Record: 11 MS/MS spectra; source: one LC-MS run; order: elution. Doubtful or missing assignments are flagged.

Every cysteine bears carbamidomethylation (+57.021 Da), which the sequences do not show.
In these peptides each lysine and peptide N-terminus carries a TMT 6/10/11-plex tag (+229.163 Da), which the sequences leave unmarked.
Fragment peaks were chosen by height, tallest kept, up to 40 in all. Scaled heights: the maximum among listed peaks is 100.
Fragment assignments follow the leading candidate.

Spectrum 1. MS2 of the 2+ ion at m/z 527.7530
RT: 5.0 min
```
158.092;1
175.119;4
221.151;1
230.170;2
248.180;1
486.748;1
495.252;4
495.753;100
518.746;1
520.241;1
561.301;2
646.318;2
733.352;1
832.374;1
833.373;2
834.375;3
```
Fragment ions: y1 +R (175.119), b4 (646.318), b5 +S (733.352), y1-NH3 (158.092), prec-CH4SO++ (495.753), prec-H2O++ (518.746), cleaved tag (230.170)
Ranking:
1. GCAQSM[Oxidation]R | 85%
Matched intensity: 87%
Precursor neutral mass: 1053.491 Da

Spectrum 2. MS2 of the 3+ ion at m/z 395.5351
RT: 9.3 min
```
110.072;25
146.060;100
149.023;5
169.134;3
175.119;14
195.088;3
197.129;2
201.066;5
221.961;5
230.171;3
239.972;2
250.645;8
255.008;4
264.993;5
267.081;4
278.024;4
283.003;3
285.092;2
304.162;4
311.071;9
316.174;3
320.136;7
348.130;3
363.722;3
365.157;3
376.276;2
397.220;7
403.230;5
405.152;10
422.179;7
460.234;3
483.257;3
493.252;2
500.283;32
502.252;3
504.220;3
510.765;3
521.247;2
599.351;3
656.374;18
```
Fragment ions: none
Ranking: no peptide assigned
Precursor neutral mass: 1183.583 Da

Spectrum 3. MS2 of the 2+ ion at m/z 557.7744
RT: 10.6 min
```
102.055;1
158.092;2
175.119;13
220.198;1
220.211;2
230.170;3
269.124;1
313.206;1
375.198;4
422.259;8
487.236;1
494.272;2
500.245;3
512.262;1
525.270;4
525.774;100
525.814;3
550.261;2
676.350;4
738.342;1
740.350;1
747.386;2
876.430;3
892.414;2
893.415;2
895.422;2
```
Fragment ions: y1 +R (175.119), y3 +AE (375.198), y6 +YAE (738.342), b4 (740.350), y1-NH3 (158.092), b4-CH4SO (676.350), b5-CH4SO (747.386), b6-CH4SO (876.430), prec-CH4SO++ (525.774), imm. E (102.055), cleaved tag (230.170)
Ranking:
1. M[Oxidation]YAEAER | 90%
Matched intensity: 78%
Precursor neutral mass: 1113.534 Da

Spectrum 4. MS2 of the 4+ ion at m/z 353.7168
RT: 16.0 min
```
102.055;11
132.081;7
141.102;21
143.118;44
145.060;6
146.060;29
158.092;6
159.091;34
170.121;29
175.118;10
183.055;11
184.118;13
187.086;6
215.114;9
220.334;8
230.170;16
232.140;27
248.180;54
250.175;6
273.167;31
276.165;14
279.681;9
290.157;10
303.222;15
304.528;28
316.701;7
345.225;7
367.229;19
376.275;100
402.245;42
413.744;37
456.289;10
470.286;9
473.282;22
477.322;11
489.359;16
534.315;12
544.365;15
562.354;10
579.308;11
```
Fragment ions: none
Ranking: unassigned
Precursor neutral mass: 1410.838 Da

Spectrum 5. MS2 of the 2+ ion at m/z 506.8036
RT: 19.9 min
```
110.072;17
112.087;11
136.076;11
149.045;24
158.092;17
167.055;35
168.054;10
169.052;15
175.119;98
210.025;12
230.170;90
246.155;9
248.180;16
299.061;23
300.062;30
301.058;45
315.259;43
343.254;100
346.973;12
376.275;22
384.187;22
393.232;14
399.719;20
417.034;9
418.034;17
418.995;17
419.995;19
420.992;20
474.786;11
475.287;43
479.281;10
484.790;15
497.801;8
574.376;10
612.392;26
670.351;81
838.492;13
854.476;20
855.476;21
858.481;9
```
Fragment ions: none
Ranking: unknown
Precursor neutral mass: 1011.593 Da

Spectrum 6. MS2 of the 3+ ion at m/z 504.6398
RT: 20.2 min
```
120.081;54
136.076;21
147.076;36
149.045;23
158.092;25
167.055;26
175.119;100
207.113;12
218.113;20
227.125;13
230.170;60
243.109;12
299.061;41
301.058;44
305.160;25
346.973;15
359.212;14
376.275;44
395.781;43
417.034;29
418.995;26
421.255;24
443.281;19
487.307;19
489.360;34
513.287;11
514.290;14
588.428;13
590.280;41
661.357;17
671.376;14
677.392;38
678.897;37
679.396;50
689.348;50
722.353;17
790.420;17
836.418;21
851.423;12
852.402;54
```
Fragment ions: none
Ranking: unidentified
Precursor neutral mass: 1510.898 Da

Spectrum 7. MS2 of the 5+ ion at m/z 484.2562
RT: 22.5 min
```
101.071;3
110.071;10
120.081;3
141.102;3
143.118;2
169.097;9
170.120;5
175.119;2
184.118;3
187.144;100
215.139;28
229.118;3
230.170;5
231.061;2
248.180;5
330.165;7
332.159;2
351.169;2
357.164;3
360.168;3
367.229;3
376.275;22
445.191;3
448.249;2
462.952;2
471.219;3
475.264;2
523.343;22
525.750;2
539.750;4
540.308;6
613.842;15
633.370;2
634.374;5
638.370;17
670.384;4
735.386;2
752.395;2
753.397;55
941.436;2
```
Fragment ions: none
Ranking: not identified
Precursor neutral mass: 2416.245 Da

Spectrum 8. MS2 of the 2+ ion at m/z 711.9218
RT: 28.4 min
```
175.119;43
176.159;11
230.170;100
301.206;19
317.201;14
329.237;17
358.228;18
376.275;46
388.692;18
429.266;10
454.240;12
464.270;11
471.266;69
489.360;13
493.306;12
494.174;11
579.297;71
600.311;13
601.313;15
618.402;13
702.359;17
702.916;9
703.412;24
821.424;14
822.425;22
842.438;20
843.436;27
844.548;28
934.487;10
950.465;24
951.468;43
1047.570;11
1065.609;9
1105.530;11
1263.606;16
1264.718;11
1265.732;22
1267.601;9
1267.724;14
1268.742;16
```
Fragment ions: y1 +K (376.275), y2 +L (489.360), y6 (844.548), b1 +A (301.206), b2 +Y (464.270), b3 +D (579.297), b7 (934.487), b8 +L (1047.570), prec-H2O++ (702.916), prec-NH3++ (703.412), cleaved tag (230.170)
Ranking:
1. AYDGQAVLK | 65%
Precursor neutral mass: 1421.829 Da
Looks chimeric with: SFDLEEPAQR, charge 2, m/z 710.87; its peaks: y1 (175.119), y4 (471.266), y5 (600.311), b5 (821.424), y7 (842.438), b6 (950.465)

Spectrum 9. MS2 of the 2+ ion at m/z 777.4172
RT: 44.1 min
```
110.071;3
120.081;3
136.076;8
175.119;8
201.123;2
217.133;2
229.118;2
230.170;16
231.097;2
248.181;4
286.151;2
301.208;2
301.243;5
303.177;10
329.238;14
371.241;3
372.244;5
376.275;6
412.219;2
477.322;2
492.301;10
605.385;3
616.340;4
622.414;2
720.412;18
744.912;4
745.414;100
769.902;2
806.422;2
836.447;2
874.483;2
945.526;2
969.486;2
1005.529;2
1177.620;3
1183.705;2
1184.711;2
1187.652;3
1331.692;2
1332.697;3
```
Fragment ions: y1 +R (175.119), y2 +Q (303.177), y5 +ALE (616.340), y8 +LFE (1005.529), y10 +AT (1177.620), y2-NH3 (286.151), b6-CH4SO (874.483), b7-CH4SO (945.526), b9-CH4SO (1187.652), prec-CH4SO++ (745.414), imm. F (120.081), cleaved tag (230.170)
Ranking:
1. M[Oxidation]ATLFEALEQR | 90%
Matched intensity: 56%
Precursor neutral mass: 1552.820 Da

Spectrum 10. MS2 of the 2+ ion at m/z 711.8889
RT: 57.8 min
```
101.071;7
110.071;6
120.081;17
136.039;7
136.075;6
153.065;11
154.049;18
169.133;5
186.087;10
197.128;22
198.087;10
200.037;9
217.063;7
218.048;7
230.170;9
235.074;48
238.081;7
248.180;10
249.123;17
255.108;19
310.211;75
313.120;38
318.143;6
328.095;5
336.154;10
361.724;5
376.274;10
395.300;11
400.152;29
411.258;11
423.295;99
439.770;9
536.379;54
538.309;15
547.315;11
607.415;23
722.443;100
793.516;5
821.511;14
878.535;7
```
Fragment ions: none
Ranking: none found
Precursor neutral mass: 1421.763 Da

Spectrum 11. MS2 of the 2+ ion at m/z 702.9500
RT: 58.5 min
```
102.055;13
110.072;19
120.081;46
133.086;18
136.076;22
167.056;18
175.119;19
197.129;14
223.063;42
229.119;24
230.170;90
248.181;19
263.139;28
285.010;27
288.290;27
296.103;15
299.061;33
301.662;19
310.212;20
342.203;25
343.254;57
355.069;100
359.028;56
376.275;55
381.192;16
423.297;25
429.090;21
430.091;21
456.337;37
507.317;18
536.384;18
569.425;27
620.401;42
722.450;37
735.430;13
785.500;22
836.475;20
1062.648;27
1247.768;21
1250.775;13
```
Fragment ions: y1 +K (376.275), y5 (836.475), y7 +LL (1062.648), b1 +L (343.254), b2 +L (456.337), b3 +L (569.425), imm. E (102.055), cleaved tag (230.170)
Ranking:
1. LLLLAEM[Oxidation]K | 40%
Precursor neutral mass: 1403.885 Da

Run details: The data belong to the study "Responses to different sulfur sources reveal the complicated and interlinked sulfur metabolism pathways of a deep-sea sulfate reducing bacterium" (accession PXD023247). The sample is from Oceanidesulfovibrio marinus. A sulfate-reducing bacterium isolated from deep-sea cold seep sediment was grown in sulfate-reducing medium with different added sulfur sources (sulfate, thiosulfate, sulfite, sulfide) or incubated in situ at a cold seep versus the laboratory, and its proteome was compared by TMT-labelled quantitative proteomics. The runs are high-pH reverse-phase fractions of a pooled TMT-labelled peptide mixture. Proteolysis was carried out with trypsin. Data were collected with HCD fragmentation on Q Exactive Plus.